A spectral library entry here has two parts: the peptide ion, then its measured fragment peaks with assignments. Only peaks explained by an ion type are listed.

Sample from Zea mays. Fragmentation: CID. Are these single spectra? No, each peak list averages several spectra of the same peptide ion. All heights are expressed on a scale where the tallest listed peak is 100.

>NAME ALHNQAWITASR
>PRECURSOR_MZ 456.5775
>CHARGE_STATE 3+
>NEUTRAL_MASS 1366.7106
# m/z	Abundance	assignment
245.121	3.4	y2-NH3
304.167	3.4	b3-H2O
316.155	3.3	y3-NH3
322.179	6.7	b3
333.181	14.2	y3
380.158	7.7	internal-HNQ
416.223	5.1	y4-H2O
417.200	7.0	y4-NH3
434.228	100.0	y4
436.221	18.9	b4
451.195	11.5	internal-HNQA
493.251	3.2	internal-LHNQ
529.295	5.0	y5-H2O
530.281	3.1	y5-NH3
536.284	10.0	a5
547.258	6.6	b5-NH3
547.309	79.5	y5
564.280	43.1	b5
592.295	5.2	y10(2+)
607.321	23.1	a6
617.319	6.3	b6-H2O
618.289	23.8	b6-NH3
635.315	79.3	b6
715.380	8.0	y6-H2O
733.388	45.1	y6
793.399	17.2	a7
804.367	8.8	b7-NH3
804.423	5.3	y7
821.395	29.6	b7
934.477	3.2	b8
Assignment confidence: confident, 99%

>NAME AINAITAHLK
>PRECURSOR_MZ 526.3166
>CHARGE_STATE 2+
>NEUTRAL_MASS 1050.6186
# m/z	Abundance	assignment
310.144	15.5	internal-TAH
342.205	5.6	a4
370.202	15.9	b4
397.247	26.0	y3
468.284	19.1	y4
483.285	3.3	b5
569.331	57.7	y5
638.349	4.1	b7-NH3
664.398	5.7	y6-H2O
682.415	57.7	y6
753.453	49.8	y7
850.471	19.7	y8-NH3
867.493	100.0	y8
Assignment confidence: confident, 99%